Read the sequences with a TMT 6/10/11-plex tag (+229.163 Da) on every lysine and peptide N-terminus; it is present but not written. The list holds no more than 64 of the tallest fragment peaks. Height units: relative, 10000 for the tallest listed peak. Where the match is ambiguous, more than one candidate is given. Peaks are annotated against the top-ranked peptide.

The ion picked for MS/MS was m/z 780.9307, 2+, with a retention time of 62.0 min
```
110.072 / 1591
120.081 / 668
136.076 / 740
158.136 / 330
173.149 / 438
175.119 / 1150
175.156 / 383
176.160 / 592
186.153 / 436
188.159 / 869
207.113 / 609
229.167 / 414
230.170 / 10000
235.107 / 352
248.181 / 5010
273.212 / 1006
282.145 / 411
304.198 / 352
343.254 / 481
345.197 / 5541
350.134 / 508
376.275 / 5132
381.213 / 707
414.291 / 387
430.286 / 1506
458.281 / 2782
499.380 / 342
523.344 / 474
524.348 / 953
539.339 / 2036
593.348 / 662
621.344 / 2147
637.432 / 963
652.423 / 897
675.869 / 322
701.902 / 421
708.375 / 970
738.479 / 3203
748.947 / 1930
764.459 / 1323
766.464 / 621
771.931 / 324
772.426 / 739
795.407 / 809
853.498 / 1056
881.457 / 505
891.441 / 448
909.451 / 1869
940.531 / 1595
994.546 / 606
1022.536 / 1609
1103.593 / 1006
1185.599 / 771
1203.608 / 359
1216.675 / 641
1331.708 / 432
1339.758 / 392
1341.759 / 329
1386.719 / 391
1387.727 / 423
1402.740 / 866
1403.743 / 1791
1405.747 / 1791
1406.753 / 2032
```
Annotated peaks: 136.076 Imm-Y | 230.170 whole tag | 345.197 b1 | 376.275 y1 | 430.286 a2 | 458.281 b2 | 539.339 y2 | 593.348 a3 | 621.344 b3 | 652.423 y3 | 708.375 b4 | 766.464 y4 | 771.931 prec-H2O^2 | 772.426 prec-NH3^2 | 795.407 b5 | 853.498 y5 | 881.457 a6 | 891.441 b6-H2O | 909.451 b6 | 940.531 y6 | 994.546 a7 | 1022.536 b7 | 1103.593 y7 | 1185.599 b8 | 1216.675 y8
Leading candidate: DLYSSNLYK (0.99)
PTMs: only the fixed ones
Calculated mass: 1559.8601 Da
Explained intensity: 56%
Cleavages seen: 8 of 8
Protein match: Nebulin (NEB, F6U1P4)
Residues: 5908-5916
Neutral mass: 1559.847 Da

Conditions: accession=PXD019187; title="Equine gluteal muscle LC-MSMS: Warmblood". Derived from Equus caballus. The study asks which molecular changes drive myofibrillar myopathy (MFM) in Warmblood horses. Gluteus medius biopsies from 5 MFM and 4 control Warmblood horses were profiled by TMT10 quantitative proteomics alongside a separate mRNA-seq dataset. Recorded for this sample: strain: Warmblood; material: gluteus medius muscle; mixed groups: myofibrillar myopathy and control horses in one TMT10 set; extract: RIPA buffer protein extract, tryptic peptides. The proteins had been digested by trypsin. Measured on Q Exactive HF.